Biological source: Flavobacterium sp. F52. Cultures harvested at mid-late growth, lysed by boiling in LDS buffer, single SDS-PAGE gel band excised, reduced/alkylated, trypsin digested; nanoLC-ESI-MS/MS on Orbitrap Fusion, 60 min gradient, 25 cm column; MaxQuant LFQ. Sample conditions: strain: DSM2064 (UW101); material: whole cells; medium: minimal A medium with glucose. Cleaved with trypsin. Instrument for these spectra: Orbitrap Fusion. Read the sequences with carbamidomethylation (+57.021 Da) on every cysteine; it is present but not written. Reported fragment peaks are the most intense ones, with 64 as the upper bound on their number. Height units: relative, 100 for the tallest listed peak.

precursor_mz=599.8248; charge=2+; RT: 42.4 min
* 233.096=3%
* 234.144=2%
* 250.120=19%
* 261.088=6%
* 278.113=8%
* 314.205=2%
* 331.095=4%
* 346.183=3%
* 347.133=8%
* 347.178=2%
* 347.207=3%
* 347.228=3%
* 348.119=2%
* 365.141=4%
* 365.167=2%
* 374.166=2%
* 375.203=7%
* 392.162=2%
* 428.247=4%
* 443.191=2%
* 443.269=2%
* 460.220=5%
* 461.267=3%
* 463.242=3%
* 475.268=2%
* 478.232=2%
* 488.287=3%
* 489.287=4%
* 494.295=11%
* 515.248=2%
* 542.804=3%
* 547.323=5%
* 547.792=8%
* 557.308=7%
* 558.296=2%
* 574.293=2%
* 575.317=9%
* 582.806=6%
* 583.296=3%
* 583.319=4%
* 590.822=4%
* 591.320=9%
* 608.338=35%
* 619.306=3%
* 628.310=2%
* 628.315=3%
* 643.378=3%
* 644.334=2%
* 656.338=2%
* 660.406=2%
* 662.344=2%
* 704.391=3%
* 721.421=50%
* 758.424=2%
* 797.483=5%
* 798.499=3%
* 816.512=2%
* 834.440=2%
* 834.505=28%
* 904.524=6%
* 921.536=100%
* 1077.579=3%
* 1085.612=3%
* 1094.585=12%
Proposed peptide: NYSLLNFLSK
ID confidence: 0.99
Molecular formula: C56H87N13O16
Theoretical neutral mass: 1197.6394 Da
Cleavages seen: 8 of 9
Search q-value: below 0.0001
Measured neutral mass: 1197.635 Da
Stretches of unproven order: S9-K10
Annotation:
- 234.144: y2
- 347.228: y3
- 494.295: y4
- 608.338: y5
- 721.421: y6
- 834.505: y7
- 921.536: y8
- 461.267: y8^2+
- 542.804: y9^2+
- 278.113: b2
- 365.141: b3
- 478.232: b4
- 704.391: y6-NH3
- 261.088: b2-NH3
- 347.133: b3-H2O
- 348.119: b3-NH3
- 460.220: b4-H2O
- 250.120: a2
- 590.822: prec-H2O^2+
- 314.205: SLL internal
- 375.203: LNF internal
- 428.247: SLLN internal
- 488.287: LLNF internal